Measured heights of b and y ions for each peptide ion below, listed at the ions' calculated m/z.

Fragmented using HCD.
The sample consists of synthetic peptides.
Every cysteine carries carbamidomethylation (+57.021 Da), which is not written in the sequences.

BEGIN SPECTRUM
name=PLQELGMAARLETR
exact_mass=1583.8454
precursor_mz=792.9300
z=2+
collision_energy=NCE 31
175.119	23 "y1"
211.144	10 "b2"
276.167	100 "y2"
339.203	18 "b3"
405.209	4 "y3"
468.245	17 "b4"
518.293	6 "y4"
559.311	22 "y10(2+)"
581.329	8 "b5"
674.394	1 "y5"
687.862	11 "y12(2+)"
744.404	6 "y13(2+)"
745.432	4 "y6"
769.391	1 "b7"
816.469	2 "y7"
840.428	4 "b8"
1004.531	7 "y9"
1067.567	2 "b10"
1117.615	4 "y10"
1180.651	2 "b11"
1309.693	44 "b12"
1410.741	6 "b13"
END SPECTRUM

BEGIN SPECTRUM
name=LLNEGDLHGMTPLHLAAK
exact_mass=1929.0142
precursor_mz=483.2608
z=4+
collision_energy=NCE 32
147.113	51 "y1"
218.150	26 "y2"
227.175	70 "b2"
270.169	34 "y5(2+)"
289.187	45 "y3"
341.218	11 "b3"
375.237	65 "y7(2+)"
392.550	21 "y11(3+)"
402.271	55 "y4"
425.761	12 "y8(2+)"
430.245	18 "y12(3+)"
468.587	6 "y13(3+)"
487.594	20 "y14(3+)"
519.792	19 "y10(2+)"
530.608	7 "y15(3+)"
539.330	72 "y5"
568.623	10 "y16(3+)"
588.321	92 "y11(2+)"
644.863	26 "y12(2+)"
652.414	18 "y6"
702.377	6 "y13(2+)"
730.888	100 "y14(2+)"
749.467	91 "y7"
795.409	50 "y15(2+)"
850.515	28 "y8"
852.430	45 "y16(2+)"
892.452	11 "b8"
892.462	11 "b17(2+)"
981.555	17 "y9"
1038.576	67 "y10"
1175.635	8 "y11"
END SPECTRUM

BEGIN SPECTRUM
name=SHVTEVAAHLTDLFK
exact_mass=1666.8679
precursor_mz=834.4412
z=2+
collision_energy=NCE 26
147.113	7 "y1"
225.098	100 "b2"
294.181	14 "y2"
324.167	83 "b3"
407.265	16 "y3"
425.214	16 "b4"
522.292	7 "y4"
554.257	22 "b5"
623.340	12 "y5"
631.312	25 "b12(2+)"
653.325	27 "b6"
672.862	2 "y12(2+)"
687.854	19 "b13(2+)"
722.396	22 "y13(2+)"
724.362	19 "b7"
736.424	12 "y6"
761.388	10 "b14(2+)"
790.925	9 "y14(2+)"
795.400	15 "b8"
873.483	22 "y7"
932.458	8 "b9"
944.520	24 "y8"
1015.557	39 "y9"
1045.542	7 "b10"
1114.625	22 "y10"
1146.590	5 "b11"
1243.668	16 "y11"
1261.617	14 "b12"
1344.716	55 "y12"
1374.701	9 "b13"
1443.784	29 "y13"
1521.770	3 "b14"
END SPECTRUM

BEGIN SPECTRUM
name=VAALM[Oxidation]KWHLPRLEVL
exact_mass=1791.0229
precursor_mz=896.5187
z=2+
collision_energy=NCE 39
132.102	3 "y1"
171.113	60 "b2"
242.150	85 "b3"
355.234	14 "b4"
629.398	5 "y5"
719.405	7 "y11(2+)"
726.451	100 "y6"
839.535	40 "y7"
976.594	81 "y8"
1162.673	74 "y9"
1290.768	29 "y10"
END SPECTRUM

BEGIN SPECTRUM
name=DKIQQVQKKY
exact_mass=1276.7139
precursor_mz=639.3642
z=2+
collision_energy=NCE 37
182.081	5 "y1"
244.129	100 "b2"
310.176	75 "y2"
357.213	64 "b3"
397.232	1 "y6(2+)"
438.271	37 "y3"
461.261	3 "y7(2+)"
485.272	13 "b4"
517.803	7 "y8(2+)"
548.827	14 "b9(2+)"
566.330	18 "y4"
581.851	9 "y9(2+)"
613.330	12 "b5"
665.398	16 "y5"
712.399	14 "b6"
793.457	12 "y6"
840.457	7 "b7"
921.515	20 "y7"
968.552	9 "b8"
1034.599	17 "y8"
END SPECTRUM